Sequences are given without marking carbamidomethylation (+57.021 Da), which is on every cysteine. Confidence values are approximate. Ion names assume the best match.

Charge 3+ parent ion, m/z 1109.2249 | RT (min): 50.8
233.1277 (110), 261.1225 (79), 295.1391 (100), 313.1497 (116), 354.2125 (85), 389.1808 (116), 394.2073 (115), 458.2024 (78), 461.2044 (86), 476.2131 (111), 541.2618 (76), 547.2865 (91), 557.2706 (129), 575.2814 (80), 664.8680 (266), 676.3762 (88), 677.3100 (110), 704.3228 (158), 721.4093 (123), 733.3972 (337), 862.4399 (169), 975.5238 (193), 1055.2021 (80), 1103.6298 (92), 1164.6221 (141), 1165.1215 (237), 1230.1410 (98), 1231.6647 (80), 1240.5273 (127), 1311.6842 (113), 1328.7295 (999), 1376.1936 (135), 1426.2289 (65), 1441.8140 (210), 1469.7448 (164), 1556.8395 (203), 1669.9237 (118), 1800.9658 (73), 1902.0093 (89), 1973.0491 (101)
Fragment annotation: y6 676.3762, y7 733.3972, y8 862.4399, y9 975.5238, y12 1328.7295, y12^2 664.8680, y13 1441.8140, y13^2 721.4093, y14 1556.8395, y15 1669.9237, y16 1800.9658, y17 1902.0093, y18 1973.0491, y22^2 1164.6221, y23^2 1230.1410, y25^2 1376.1936, b2 261.1225, b3 389.1808, b4 476.2131, b5 575.2814, b6 704.3228, b11 1240.5273, b4-H2O 458.2024, b5-H2O 557.2706, a2 233.1277, a5 547.2865, internal-PQS-H2O 295.1391, internal-PQS 313.1497, internal-PQK 354.2125, internal-TMLD 461.2044, internal-PQSVE 541.2618, y22^2 13C 1165.1215
Best hit: YPQSVEYMGANIATMLDIPQKLEGPGYALR
Est. probability: 99%
Modified residues: none
Error: +0.2 ppm
Share of listed intensity explained: 86%
Bond coverage: 19 of 29
Source protein: Methyl-coenzyme M reductase I subunit beta (mcrB, O27236)
Protein's organism: Methanothermobacter thermautotrophicus
Observed mass: 3324.653 Da

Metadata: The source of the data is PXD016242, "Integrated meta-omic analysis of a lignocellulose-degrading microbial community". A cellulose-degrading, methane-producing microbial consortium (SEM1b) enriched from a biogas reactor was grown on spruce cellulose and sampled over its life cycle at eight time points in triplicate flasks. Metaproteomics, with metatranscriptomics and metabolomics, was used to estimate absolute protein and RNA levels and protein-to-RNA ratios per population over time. Conditions of this sample: organism: SEM1b microbial consortium (Ruminiclostridium thermocellum, Coprothermobacter proteolyticus, Methanothermobacter thermautotrophicus and others); material: cells from culture; medium: spruce cellulose medium; time: 18 h. Protease used: trypsin. The measurements used Q Exactive as the mass spectrometer and HCD for fragmentation.